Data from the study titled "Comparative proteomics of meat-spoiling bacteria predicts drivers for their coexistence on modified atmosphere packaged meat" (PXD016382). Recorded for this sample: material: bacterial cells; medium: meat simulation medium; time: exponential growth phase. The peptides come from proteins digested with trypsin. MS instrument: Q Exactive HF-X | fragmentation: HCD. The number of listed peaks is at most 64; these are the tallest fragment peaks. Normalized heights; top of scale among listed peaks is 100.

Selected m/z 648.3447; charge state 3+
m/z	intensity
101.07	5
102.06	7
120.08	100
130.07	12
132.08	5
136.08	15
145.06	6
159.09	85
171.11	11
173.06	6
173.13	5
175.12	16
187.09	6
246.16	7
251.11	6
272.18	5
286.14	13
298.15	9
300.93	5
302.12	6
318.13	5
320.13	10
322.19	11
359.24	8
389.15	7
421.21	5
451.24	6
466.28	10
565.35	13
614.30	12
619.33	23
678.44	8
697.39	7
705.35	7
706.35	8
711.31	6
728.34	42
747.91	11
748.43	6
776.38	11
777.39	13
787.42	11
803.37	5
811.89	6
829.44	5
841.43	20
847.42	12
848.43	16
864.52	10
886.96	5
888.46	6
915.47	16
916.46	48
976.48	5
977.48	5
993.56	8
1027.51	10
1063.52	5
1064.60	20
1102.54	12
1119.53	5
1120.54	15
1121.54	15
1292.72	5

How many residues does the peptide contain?
Residues: 16.

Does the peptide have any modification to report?
No, there is none to report.

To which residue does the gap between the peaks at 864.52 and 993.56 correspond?
Delta = 129.04; match: glutamate (E) (residue mass 129.04).

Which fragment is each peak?
mz,ion
175.12,y1
466.28,y3
565.35,y4
678.44,y5
864.52,y6
993.56,y7
1064.60,y8
1292.72,y10
697.39,y11++
747.91,y12++
829.44,y13++
886.96,y14++
915.47,y15++
171.11,b2
286.14,b3
318.13,TTD internal
102.06,imm E
136.08,imm Y
159.09,imm W

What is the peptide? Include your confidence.
IGDYTTDIAEWIVYKR
Confidence in the match: confident
Not ruled out: none

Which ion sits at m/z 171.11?
m/z 171.11 corresponds to b2, i.e. the first 2 residues (IG), charge 1+.